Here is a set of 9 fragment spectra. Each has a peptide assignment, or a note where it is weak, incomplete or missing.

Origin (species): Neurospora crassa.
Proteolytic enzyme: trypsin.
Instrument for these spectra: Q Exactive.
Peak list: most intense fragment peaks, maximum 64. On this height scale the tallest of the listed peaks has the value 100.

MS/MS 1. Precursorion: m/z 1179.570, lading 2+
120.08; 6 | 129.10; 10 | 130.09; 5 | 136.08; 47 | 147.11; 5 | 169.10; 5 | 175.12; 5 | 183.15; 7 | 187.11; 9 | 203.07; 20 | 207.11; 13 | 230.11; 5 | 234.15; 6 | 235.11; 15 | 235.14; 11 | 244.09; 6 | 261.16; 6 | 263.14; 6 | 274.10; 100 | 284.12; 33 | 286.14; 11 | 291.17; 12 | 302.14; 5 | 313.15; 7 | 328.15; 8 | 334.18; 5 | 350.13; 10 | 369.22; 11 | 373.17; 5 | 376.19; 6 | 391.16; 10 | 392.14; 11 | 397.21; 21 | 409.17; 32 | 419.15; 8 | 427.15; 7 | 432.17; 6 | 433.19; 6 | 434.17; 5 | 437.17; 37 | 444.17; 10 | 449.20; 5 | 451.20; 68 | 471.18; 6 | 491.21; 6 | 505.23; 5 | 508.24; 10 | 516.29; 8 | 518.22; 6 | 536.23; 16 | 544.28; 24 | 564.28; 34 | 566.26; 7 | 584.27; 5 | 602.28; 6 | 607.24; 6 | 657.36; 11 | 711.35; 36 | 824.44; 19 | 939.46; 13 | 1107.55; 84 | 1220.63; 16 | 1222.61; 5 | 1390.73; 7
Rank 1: SDAYVSTQDGLLPADIFIC(+57.02)GSK isolated at M+1 (prob. 0.95)
Calculated mass: 2356.1257 Da; Explained intensity: 85%
Explained peaks: b3 at 274.10; y10 at 1107.55; y4 at 451.20; immonium Y at 136.08; b4 at 437.17; y6 at 711.35; y5 at 564.28; internal-PAD at 284.12; a4 at 409.17; internal-PADIF at 544.28; internal-LPAD at 397.21; b2 at 203.07; y7 at 824.44; y11 at 1220.63; b5 at 536.23; internal-AY at 235.11; y8 at 939.46; internal-AY-CO at 207.11; y3 at 291.17; internal-DGL at 286.14; internal-YV-CO at 235.14; internal-PADIFI at 657.36; y1-H2O at 129.10; internal-DAY at 350.13; a5 at 508.24; internal-VS at 187.11; b4-H2O at 419.15; y13 at 1390.73; immonium F at 120.08; b5-H2O at 518.22; y4-H2O at 433.19; internal-IF at 261.16; internal-YV at 263.14; y2 at 234.15; internal-DIF at 376.19; internal-STQD at 432.17; internal-QD at 244.09; internal-PA at 169.10; internal-DAYV at 449.20; internal-TQ at 230.11; internal-AYV at 334.18; y4-NH3 at 434.17; y1 at 147.11; y1-NH3 at 130.09

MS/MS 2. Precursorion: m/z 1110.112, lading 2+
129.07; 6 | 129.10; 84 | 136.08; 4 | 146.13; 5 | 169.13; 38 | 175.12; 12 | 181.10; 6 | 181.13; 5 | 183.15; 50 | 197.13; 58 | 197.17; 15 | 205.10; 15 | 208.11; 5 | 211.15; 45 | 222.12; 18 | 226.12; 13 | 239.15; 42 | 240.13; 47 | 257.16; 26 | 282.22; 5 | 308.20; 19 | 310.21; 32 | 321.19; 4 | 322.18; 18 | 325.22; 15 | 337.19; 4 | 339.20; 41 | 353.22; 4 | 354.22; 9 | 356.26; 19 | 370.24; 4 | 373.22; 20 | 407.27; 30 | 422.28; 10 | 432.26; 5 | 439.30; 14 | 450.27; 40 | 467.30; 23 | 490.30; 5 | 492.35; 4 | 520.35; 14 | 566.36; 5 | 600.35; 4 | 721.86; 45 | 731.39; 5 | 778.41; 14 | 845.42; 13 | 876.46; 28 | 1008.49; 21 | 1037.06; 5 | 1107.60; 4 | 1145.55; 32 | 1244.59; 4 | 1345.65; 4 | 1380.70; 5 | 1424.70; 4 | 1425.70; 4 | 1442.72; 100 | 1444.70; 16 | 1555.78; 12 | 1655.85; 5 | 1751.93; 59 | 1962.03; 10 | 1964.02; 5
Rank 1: KQPIPVLPTVHYNMGGIPTR isolated at M+1 (prob. 0.99)
Calculated mass: 2217.2092 Da; Explained intensity: 75%
Explained peaks: y13 at 1442.72; y16 at 1751.93; internal-PV at 197.13; internal-PI-CO at 183.15; b2-NH3 at 240.13; y13^2+ at 721.86; internal-PI at 211.15; b2-H2O at 239.15; internal-QPI at 339.20; b4-NH3 at 450.27; internal-PV-CO at 169.13; internal-IPV at 310.21; y10 at 1145.55; internal-PIPV at 407.27; y16^2+ at 876.46; b2 at 257.16; b4 at 467.30; y9 at 1008.49; y3 at 373.22; internal-PIP at 308.20; y14^2+ at 778.41; internal-PIPVL at 520.35; a4 at 439.30; internal-QP at 226.12; y8 at 845.42; y14 at 1555.78; y1 at 175.12; b3 at 354.22; y7 at 731.39; y19-NH3^2+ at 1037.06; y12 at 1345.65; y6 at 600.35; immonium Y at 136.08; y13-NH3 at 1425.70; b3-NH3 at 337.19; y13-H2O at 1424.70

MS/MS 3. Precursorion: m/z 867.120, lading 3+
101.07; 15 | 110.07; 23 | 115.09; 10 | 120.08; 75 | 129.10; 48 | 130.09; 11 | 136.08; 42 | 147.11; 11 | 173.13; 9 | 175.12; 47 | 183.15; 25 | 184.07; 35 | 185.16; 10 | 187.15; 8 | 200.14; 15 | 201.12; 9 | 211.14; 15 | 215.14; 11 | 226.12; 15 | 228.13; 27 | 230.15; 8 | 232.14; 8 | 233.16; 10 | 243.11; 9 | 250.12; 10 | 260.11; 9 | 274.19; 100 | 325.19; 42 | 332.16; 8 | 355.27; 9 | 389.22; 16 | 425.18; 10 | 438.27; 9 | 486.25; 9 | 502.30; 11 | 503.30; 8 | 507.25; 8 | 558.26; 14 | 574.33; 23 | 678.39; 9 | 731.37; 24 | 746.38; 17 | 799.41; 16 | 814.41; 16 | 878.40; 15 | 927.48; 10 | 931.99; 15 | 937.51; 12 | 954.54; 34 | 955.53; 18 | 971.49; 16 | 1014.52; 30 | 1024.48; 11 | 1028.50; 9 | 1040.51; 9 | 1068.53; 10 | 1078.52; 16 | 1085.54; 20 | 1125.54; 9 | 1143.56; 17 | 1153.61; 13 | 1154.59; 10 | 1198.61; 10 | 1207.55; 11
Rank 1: KILSANQQAPLN(+0.98)IESLM(+15.99)NDIDVR (prob. 0.50); KILSANQQAPLNIESLM(+15.99)NDIDVR isolated at M+1 (prob. 0.20); KILSAN(+0.98)QQAPLNIESLM(+15.99)NDIDVR (prob. 0.10); something unlisted (prob. 0.20)
A deamidated peptide is hard to tell from a heavier isotope of the unmodified one.
Explained peaks for the first candidate: y2 at 274.19; y1 at 175.12; b9 at 954.54; y9-CH4SO at 1014.52; y6 at 731.37; b11-NH3^2+ at 574.33; y10-CH4SO at 1143.56; y14-H2O^2+ at 814.41; y9 at 1078.52; y3 at 389.22; immonium Q at 101.07; y7 at 878.40; b9-NH3 at 937.51; y4 at 502.30; y10 at 1207.55; b21-H2O^2+ at 1154.59; b19-H2O^2+ at 1040.51; b3 at 355.27

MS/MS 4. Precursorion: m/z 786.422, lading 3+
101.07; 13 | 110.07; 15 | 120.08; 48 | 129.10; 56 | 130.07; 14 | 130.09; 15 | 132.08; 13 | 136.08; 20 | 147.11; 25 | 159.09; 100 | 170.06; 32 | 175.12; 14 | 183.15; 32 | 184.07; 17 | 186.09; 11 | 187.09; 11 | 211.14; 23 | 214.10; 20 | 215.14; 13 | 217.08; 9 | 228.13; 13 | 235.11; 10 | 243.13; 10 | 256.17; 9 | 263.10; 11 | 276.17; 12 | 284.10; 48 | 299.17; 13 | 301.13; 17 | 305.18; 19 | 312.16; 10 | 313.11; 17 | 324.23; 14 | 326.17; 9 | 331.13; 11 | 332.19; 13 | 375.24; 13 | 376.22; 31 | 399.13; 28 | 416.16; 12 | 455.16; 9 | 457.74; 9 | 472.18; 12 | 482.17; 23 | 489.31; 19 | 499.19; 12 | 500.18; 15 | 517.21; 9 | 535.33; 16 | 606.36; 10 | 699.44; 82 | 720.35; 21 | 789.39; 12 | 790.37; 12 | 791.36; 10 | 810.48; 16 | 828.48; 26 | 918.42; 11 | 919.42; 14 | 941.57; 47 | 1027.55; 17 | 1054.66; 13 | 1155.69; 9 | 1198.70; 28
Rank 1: KNVDVTEVEQGLDELNAQIIK isolated at M+2 (prob. 0.35); something unlisted (prob. 0.65)
Explained peaks: y1-H2O at 129.10; y1 at 147.11; y1-NH3 at 130.09; immonium Q at 101.07

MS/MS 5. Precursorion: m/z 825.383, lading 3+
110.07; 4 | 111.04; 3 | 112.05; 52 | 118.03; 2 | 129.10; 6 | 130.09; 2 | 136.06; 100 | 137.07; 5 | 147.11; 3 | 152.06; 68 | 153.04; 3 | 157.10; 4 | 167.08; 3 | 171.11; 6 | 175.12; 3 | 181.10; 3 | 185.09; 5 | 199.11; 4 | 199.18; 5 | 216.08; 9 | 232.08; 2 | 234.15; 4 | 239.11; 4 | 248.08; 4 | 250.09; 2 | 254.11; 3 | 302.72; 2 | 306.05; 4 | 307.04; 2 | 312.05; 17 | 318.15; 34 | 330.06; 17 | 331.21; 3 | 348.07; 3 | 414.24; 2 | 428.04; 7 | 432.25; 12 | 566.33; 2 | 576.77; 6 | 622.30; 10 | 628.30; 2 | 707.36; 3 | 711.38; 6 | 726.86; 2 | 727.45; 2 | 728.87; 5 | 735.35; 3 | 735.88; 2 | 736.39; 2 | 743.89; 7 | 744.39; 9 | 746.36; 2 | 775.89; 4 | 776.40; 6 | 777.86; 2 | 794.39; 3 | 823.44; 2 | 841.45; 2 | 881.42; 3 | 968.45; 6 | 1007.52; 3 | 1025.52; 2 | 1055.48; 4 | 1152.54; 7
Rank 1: LITHTSTSTT(+79.97)PTPSSSSSSTPTSK isolated at M+1 (prob. 0.55); LITHTSTSTTPT(+79.97)PSSSSSSTPTSK isolated at M+1 (prob. 0.20); LITHTSTST(+79.97)TPTPSSSSSSTPTSK isolated at M+1 (prob. 0.10)
Too few site-determining ions to place the modification firmly.
Explained peaks for the first candidate: y4 at 432.25; y12 at 1152.54; y12^2+ at 576.77; y1-H2O at 129.10; y10 at 968.45; a2 at 199.18; y11 at 1055.48; y2 at 234.15; immonium H at 110.07; y9 at 881.42; y8 at 794.39; y1 at 147.11; y7 at 707.36; b10-H3PO4 at 1025.52; b7-H2O at 736.39; y4-H2O at 414.24; b8-H2O at 823.44; y1-NH3 at 130.09; b5 at 566.33; b8 at 841.45

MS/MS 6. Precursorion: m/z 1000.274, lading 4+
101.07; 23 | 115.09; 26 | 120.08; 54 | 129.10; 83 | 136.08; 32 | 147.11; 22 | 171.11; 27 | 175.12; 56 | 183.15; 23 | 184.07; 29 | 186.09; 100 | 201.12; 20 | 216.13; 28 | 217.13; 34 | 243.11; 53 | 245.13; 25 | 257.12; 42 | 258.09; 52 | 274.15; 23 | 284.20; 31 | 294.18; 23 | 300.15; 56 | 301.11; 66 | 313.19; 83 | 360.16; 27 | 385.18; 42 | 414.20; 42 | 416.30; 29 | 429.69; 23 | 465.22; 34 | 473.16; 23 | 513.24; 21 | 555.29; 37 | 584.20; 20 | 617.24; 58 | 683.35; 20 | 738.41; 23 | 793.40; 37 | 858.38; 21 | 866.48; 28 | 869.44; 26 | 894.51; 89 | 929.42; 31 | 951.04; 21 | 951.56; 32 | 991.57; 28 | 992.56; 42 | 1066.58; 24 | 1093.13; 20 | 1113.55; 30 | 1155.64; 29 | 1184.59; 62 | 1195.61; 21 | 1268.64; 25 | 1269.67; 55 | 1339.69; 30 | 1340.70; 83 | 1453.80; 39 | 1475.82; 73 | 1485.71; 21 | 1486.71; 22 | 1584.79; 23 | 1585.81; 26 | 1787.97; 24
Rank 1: PC(+57.02)PFDLQAAIQGADN(+0.98)DVAVIIPSKPQALTVTYADLKR isolated at M+1 (prob. 0.45); PC(+57.02)PFDLQAAIQGADNDVAVIIPSKPQALTVTYADLKR isolated at M+2 (prob. 0.30); PC(+57.02)PFDLQAAIQ(+0.98)GADNDVAVIIPSKPQALTVTYADLKR isolated at M+1 (prob. 0.10)
A deamidated peptide is hard to tell from a heavier isotope of the unmodified one.
Explained peaks for the first candidate: y16^2+ at 894.51; internal-LQA at 313.19; y13 at 1475.82; b5 at 617.24; y1 at 175.12; internal-ADL at 300.15; immonium F at 120.08; b2 at 258.09; internal-QGA at 257.12; immonium Y at 136.08; b8 at 929.42; internal-AVI at 284.20; b10 at 1113.55; y3 at 416.30; y7 at 866.48; y9 at 1066.58; y16 at 1787.97; immonium Q at 101.07; y13^2+ at 738.41; b7 at 858.38; y17^2+ at 951.04

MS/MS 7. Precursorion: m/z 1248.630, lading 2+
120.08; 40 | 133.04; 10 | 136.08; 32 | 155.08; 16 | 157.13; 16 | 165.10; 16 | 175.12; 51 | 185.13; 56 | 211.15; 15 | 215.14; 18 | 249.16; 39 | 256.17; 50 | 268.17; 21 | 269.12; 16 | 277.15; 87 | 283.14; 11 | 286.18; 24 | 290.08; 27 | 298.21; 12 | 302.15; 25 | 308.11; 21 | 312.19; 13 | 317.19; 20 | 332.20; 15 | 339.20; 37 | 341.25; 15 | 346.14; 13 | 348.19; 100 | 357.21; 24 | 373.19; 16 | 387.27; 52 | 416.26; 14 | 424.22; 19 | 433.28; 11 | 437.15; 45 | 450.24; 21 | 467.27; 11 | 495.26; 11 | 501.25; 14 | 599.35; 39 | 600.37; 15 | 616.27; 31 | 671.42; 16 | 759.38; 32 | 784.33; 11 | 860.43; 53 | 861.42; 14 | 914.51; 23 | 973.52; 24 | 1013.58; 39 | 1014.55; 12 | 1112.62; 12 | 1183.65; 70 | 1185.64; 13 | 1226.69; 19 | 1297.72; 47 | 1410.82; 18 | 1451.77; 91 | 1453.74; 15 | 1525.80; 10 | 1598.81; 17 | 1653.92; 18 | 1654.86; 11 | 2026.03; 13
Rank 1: YLALFC(+57.02)EFPGNPLLTC(+57.02)PDLVR isolated at M+1 (prob. 0.99)
Calculated mass: 2494.2389 Da; Explained intensity: 58%
Explained peaks: b3 at 348.19; y13 at 1451.77; b2 at 277.15; y10 at 1183.65; internal-LA at 185.13; y7 at 860.43; y3 at 387.27; y1 at 175.12; internal-FC(+57.02)E at 437.15; immonium F at 120.08; a2 at 249.16; y5 at 599.35; immonium Y at 136.08; y6 at 759.38; internal-C(+57.02)E at 290.08; internal-FPG at 302.15; y8 at 973.52; internal-FC(+57.02) at 308.11; internal-LT at 215.14; internal-PG at 155.08; internal-PGN at 269.12; internal-LA-CO at 157.13; internal-ALF at 332.20; internal-PL at 211.15; internal-LAL at 298.21; immonium C(cam) at 133.04

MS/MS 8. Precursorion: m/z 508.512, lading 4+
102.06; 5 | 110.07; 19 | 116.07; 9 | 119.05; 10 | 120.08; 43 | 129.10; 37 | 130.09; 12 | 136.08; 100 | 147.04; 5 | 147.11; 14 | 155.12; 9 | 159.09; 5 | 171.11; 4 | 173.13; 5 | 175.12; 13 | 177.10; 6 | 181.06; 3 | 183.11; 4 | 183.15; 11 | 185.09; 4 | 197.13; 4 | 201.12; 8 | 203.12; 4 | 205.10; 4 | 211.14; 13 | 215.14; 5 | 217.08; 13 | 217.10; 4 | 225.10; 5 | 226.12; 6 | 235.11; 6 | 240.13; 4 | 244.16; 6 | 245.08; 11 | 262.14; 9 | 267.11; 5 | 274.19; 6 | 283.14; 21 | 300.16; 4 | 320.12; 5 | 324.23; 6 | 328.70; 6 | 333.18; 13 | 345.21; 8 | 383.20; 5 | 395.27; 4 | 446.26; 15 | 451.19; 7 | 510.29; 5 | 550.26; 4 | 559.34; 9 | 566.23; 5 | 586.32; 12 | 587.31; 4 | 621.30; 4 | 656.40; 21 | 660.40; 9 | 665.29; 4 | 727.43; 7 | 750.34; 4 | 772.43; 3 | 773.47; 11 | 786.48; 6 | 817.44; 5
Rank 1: YFDPSHEVAEKAPLLADK isolated at M+1 (prob. 0.90)
Calculated mass: 2029.0157 Da; Explained intensity: 64%
Explained peaks: immonium Y at 136.08; immonium F at 120.08; y1-H2O at 129.10; y6 at 656.40; a2 at 283.14; immonium H at 110.07; y4 at 446.26; y1 at 147.11; internal-PL at 211.14; y3 at 333.18; y1-NH3 at 130.09; internal-PL-CO at 183.15; y5 at 559.34; y2 at 262.14; y7 at 727.43; internal-PSHE at 451.19; y6^2+ at 328.70; internal-PLL at 324.23; internal-SH at 225.10; internal-PLLAD at 510.29; internal-HE at 267.11; immonium E at 102.06; internal-PS at 185.09; internal-VA at 171.11; internal-PSHEVA at 621.30; internal-APLL at 395.27; internal-PSHEV at 550.26; internal-EVA at 300.16

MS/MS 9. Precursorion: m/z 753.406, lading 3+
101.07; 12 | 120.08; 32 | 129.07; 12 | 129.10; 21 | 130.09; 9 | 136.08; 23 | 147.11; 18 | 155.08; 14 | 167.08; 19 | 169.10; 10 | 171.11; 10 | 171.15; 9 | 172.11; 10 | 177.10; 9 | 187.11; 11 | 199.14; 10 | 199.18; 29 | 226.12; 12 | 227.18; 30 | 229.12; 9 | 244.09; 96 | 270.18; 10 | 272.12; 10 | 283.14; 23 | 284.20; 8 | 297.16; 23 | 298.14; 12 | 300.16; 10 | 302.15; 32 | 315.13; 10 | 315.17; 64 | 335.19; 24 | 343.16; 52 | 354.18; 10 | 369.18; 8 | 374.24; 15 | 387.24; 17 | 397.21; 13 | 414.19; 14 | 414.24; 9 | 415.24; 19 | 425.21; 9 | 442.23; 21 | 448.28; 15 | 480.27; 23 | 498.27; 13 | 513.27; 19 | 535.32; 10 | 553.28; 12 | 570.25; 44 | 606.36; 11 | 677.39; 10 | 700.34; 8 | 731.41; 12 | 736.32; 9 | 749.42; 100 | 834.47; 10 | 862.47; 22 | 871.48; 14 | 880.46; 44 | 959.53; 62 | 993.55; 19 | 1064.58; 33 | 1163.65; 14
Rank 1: LIFAPAGASADPSVPGQAAQFLK isolated at M+2 (prob. 0.90)
Calculated mass: 2255.1950 Da; Explained intensity: 30%
Explained peaks: y9 at 959.53; immonium F at 120.08; b2 at 227.18; a2 at 199.18; y9^2+ at 480.27; internal-PGQ at 283.14; internal-APAG at 297.16; y8 at 862.47; y1-H2O at 129.10; y1 at 147.11; b3 at 374.24; internal-PGQAAQ at 553.28; internal-PAG at 226.12; immonium Q at 101.07; y5 at 606.36; internal-PGQA at 354.18; y6 at 677.39; y4 at 535.32; y1-NH3 at 130.09; internal-PGQAA at 425.21